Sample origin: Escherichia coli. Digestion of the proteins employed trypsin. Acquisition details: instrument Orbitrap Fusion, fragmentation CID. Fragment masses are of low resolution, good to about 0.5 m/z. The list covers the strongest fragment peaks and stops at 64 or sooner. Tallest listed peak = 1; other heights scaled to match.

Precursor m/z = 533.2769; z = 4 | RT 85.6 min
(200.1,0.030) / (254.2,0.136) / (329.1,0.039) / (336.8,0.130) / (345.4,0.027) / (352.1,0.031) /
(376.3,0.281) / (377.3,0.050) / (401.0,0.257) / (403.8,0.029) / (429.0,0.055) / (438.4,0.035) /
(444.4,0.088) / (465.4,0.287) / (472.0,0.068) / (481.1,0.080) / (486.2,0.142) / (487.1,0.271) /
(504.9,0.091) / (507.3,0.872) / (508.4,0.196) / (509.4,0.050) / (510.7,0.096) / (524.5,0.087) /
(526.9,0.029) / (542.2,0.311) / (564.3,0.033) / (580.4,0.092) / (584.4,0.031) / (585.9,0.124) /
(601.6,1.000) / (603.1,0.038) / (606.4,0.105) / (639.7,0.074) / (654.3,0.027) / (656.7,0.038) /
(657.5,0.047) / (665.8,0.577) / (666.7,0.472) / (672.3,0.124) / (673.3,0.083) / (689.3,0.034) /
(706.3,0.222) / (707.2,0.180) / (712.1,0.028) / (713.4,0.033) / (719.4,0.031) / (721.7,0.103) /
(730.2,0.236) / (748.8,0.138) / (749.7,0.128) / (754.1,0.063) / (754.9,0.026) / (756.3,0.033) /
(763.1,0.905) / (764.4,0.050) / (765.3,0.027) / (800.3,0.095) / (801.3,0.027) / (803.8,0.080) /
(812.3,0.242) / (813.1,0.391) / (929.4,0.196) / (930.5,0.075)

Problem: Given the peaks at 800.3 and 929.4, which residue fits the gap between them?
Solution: The step is 129.1; glutamate (E) has residue mass 129.0 and matches it.

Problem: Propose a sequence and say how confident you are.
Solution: ITEQEAQEMVDHLVMK(+229.16) (confidence 99%)

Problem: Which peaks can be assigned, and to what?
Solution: 254.2 y2 2+, 336.8 b6 2+, 376.3 y1, 377.3 y1 isotope, 444.4 y9 3+, 465.4 b8 2+, 486.2 y6 2+, 487.1 y10 3+, 507.3 y2, 508.4 y2 isotope, 510.7 y11 3+, 580.4 b10 2+, 584.4 b5-NH3, 601.6 y8 2+, 606.4 y3, 654.3 b6-H2O, 665.8 y9 2+, 672.3 b6, 706.3 b12 2+, 719.4 y4, 730.2 y10 2+, 763.1 b13 2+, 800.3 b7, 801.3 b7 isotope, 812.3 b14 2+, 929.4 b8, 930.5 b8 isotope

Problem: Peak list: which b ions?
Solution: b6, b7, b8, b10, b12, b13 and b14.

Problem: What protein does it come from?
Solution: Formate acetyltransferase 1 (pflB, P09373), residues 297 to 312.

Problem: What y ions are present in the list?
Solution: y1, y2, y3, y4, y6, y8, y9, y10 and y11.

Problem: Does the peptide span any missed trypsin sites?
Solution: Zero.